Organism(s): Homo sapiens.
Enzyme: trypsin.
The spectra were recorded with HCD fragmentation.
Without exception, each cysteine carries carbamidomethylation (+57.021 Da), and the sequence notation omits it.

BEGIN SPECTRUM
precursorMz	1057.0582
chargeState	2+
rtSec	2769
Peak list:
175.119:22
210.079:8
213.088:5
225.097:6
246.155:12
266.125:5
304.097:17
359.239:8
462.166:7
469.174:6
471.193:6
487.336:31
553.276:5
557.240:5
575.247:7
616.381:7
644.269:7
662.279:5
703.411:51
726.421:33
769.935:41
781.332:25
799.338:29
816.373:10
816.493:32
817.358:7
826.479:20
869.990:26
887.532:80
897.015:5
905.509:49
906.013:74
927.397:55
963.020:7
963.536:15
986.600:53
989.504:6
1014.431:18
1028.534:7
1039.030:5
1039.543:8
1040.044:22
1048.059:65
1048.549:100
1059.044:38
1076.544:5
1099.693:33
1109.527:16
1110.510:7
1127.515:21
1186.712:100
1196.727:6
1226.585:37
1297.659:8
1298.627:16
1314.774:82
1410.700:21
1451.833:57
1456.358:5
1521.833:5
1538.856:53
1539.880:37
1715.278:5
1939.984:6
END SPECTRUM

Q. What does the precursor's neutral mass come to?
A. By the relation M = (m/z − 1.00728) × 2, M is 2112.102 Da.

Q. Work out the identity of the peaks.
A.
| m/z | ion |
|---|---|
| 175.119 | y1 +R |
| 246.155 | y2 +A |
| 359.239 | y3 +L |
| 487.336 | y4 +K |
| 616.381 | y5 +E |
| 703.411 | y6 +S |
| 816.493 | y7 +L |
| 887.532 | y8 +A |
| 986.600 | y9 +V |
| 1099.693 | y10 +L |
| 1186.712 | y11 +S |
| 1314.774 | y12 +Q |
| 1451.833 | y13 +H |
| 726.421 | y13^2+ |
| 1538.856 | y14 +S |
| 769.935 | y14^2+ |
| 826.479 | y15^2+ +L |
| 869.990 | y16^2+ +S |
| 905.509 | y17^2+ +A |
| 963.020 | y18^2+ +D |
| 1028.534 | y19^2+ +M |
| 304.097 | b3 +GMD |
| 462.166 | b5 +AS |
| 575.247 | b6 +L |
| 662.279 | b7 +S |
| 799.338 | b8 +H |
| 927.397 | b9 +Q |
| 1014.431 | b10 +S |
| 1127.515 | b11 +L |
| 1226.585 | b12 +V |
| 1410.700 | b14 +AL |
| 1521.833 | y14-17 |
| 557.240 | b6-18 |
| 644.269 | b7-18 |
| 781.332 | b8-18 |
| 1048.059 | parent-18^2+ |
| 1048.549 | parent-17^2+ |
| 225.097 | int. SH |
| 266.125 | int. HQ |
| 906.013 | y17^2+ M+1 |

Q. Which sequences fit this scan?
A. GMDASLSHQSLVALSEKLAR
Confidence: near certain
Also possible: none

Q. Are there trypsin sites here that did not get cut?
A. 1 found, after K17.

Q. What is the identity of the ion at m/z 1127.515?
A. The ion b11 gives the peak at m/z 1127.515; it corresponds to the first 11 residues (GMDASLSHQSL), charge 1+.

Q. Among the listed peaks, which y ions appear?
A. y1, y2, y3, y4, y5, y6, y7, y8, y9, y10, y11, y12, y13, y14, y15, y16, y17, y18 and y19.